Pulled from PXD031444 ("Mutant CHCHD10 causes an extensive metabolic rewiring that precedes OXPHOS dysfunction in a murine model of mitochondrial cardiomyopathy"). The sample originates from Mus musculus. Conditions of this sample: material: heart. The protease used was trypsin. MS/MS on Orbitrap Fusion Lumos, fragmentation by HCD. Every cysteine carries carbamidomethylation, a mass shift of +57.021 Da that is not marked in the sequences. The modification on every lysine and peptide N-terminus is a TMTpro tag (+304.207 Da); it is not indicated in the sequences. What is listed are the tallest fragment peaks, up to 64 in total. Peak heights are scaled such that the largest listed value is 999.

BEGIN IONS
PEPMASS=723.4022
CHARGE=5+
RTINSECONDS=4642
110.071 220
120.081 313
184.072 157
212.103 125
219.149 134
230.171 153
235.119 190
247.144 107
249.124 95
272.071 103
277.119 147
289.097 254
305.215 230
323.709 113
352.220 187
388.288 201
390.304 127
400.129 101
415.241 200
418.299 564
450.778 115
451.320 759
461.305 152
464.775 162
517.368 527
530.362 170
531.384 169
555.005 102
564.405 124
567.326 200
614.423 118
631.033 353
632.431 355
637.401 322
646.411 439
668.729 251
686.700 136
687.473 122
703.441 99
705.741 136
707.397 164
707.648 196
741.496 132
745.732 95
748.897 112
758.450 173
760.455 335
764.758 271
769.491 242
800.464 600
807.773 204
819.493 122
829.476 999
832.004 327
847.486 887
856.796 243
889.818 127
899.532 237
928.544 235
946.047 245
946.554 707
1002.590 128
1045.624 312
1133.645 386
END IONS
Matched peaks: 110.071 is imm(H), 120.081 is imm(F), 212.103 is internal NP, 219.149 is internal VF-CO, 235.119 is internal PH, 247.144 is internal VF, 249.124 is internal FE-CO, 277.119 is internal FE, 289.097 is internal CQ, 305.215 is whole tag, 390.304 is a1, 418.299 is b1, 451.320 is y1, 517.368 is b2, 530.362 is internal PK, 555.005 is y8^3, 567.326 is y6^2, 631.033 is y11^3, 637.401 is y2, 646.411 is b3, 668.729 is y12^3, 760.455 is b5, 764.758 is y14^3, 800.464 is y3, 807.773 is y15^3, 819.493 is a6, 829.476 is b6-H2O, 832.004 is y8^2, 847.486 is b6, 856.796 is y16^3, 889.818 is y17^3, 899.532 is y4, 928.544 is b7-H2O, 946.047 is y11^2, 946.554 is b7, 1002.590 is y12^2, 1045.624 is b8, 1133.645 is y6
Best candidate: LVEGGSVVFECQIGGNPKPHVYWK (very strong)
PTMs: only the fixed ones | Molecular formula: C148[13C]21H261N35[15N]6O43S | Mass error: +0.1 ppm | Intensity explained: 75% | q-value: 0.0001 | Protein: Titin (Ttn, A2ASS6) | Location: 1095-1118 | Protein's organism: Mus musculus | Observed mass: 3611.975 Da | Residues whose order the peaks leave open: C11-Q12, G14-N16, P17-K18, P19-H20